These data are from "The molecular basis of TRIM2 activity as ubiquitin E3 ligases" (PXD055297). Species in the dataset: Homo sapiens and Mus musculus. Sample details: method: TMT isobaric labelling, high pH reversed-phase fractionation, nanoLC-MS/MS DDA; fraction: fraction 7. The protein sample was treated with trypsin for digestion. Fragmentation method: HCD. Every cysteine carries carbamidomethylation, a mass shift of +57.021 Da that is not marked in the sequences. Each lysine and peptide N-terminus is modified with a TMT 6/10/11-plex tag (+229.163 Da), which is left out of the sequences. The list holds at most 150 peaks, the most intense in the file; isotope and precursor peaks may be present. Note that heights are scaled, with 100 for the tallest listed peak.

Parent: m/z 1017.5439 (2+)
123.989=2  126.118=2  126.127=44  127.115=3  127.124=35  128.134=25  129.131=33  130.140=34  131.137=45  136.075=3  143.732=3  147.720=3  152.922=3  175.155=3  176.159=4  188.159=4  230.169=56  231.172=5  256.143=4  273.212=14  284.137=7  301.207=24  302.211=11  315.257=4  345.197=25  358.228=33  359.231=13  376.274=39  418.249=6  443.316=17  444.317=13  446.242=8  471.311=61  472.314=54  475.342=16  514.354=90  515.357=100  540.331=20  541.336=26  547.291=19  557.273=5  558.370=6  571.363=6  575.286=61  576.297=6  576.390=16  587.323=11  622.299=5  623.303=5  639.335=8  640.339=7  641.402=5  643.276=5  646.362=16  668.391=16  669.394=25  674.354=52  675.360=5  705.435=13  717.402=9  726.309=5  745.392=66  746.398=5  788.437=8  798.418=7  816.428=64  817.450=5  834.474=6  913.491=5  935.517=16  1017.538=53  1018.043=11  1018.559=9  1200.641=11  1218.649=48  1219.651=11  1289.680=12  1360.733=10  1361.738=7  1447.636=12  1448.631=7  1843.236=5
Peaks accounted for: 376.27 = y1 | 475.34 = y2 | 576.39 = y3 | 705.44 = y4 | 834.47 = y5 | 935.52 = y6 | 1218.65 = y8 | 1289.68 = y9 | 1360.73 = y10 | 345.20 = b1 | 446.24 = b2 | 575.29 = b3 | 674.35 = b4 | 745.39 = b5 | 816.43 = b6 | 913.49 = b7 | 817.45 = y5-NH3 | 1200.64 = y8-H2O | 557.27 = b3-H2O | 798.42 = b6-H2O | 418.25 = a2 | 547.29 = a3 | 646.36 = a4 | 788.44 = a6 | 1017.54 = precursor^2 | 256.14 = internal PW-CO | 284.14 = internal PW | 230.17 = tag ion | 126.12 = reporter | 126.13 = reporter | 127.12 = reporter | 128.13 = reporter | 129.13 = reporter | 130.14 = reporter | 131.14 = reporter | 231.17 = tag ion iso1 | 675.36 = b4 iso1 | 746.40 = b5 iso1 | 1018.04 = precursor^2 iso1 | 1219.65 = y8 iso1 | 1361.74 = y10 iso1
Leading candidate: DTEVAAPWTEETVK, 99%
Mods: only the fixed ones
Chemical formula: C85[13C]8H146N18[15N]2O30
Calculated monoisotopic mass: 2033.0723 Da
Precursor error: +0.5 ppm
Cleavages seen: 13 of 13
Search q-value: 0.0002